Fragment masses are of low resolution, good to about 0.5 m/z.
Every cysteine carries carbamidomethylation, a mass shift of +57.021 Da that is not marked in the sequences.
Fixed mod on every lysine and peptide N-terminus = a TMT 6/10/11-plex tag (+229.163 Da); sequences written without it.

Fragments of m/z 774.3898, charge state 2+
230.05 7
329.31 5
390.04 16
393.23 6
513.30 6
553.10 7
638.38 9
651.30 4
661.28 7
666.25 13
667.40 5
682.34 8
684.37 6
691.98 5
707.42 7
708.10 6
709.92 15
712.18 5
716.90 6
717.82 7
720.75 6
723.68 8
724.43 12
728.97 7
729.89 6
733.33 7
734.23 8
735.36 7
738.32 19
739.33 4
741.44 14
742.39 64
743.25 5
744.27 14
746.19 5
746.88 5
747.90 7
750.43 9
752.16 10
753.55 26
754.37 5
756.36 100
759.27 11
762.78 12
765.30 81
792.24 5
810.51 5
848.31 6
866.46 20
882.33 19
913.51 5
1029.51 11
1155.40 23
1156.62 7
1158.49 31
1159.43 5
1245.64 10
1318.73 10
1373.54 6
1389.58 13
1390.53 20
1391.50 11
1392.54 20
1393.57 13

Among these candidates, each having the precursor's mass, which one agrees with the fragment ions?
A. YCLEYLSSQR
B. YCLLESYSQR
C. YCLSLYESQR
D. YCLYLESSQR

Option: C; peptide: YCLSLYESQR.

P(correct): 99%
Fragment annotation:
390.04,y3
393.23,b1
553.10,b2
638.38,a3
666.25,b3
667.40,b3 iso1
682.34,y5
753.55,b4
754.37,b4 iso1
765.30,precursor-H2O^2
848.31,b5-H2O
866.46,b5
882.33,y7
1029.51,b6
1155.40,y9
1158.49,b7
1159.43,b7 iso1
1245.64,b8
1373.54,b9